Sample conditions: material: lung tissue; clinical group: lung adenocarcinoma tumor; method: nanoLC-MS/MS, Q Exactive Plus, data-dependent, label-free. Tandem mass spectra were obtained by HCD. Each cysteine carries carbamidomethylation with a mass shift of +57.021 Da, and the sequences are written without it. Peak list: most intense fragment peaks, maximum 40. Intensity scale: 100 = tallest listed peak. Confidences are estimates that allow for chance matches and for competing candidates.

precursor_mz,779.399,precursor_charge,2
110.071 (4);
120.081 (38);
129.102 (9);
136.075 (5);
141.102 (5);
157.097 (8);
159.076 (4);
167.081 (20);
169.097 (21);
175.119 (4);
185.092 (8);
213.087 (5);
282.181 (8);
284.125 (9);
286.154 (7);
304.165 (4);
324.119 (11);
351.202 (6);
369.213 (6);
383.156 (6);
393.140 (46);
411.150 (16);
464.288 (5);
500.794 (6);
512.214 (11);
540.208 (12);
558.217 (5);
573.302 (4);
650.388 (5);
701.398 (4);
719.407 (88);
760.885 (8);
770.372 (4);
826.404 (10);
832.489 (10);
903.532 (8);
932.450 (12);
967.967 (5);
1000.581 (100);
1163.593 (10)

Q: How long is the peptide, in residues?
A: Residue count: 15.

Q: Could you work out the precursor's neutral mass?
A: Subtract 1.00728 from the m/z and multiply the result by 2: 1556.783 Da.

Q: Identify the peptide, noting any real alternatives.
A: (-17.03)-QDPSFPAIPSALGFK
Confidence: 99%
Alternative assignments: none close

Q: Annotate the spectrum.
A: y(3) (351.202), y(4) (464.288), y(7) (719.407), y(8) (832.489), y(9) (903.532), y(10) (1000.581), y(10)^2+ (500.794), b(3) (324.119), b(4) (411.150), b(5) (558.217), y(1)-H2O (129.102), y(7)-H2O (701.398), b(4)-H2O (393.140), b(5)-H2O (540.208), a(4) (383.156), int. PA-CO (141.102), int. PS-CO (157.097), int. SA (159.076), int. PS-H2O (167.081), int. PA (169.097), int. PS (185.092), int. DP (213.087), int. PAI (282.181), int. AIPS (369.213), int. PSALGF (573.302), imm(F) (120.081)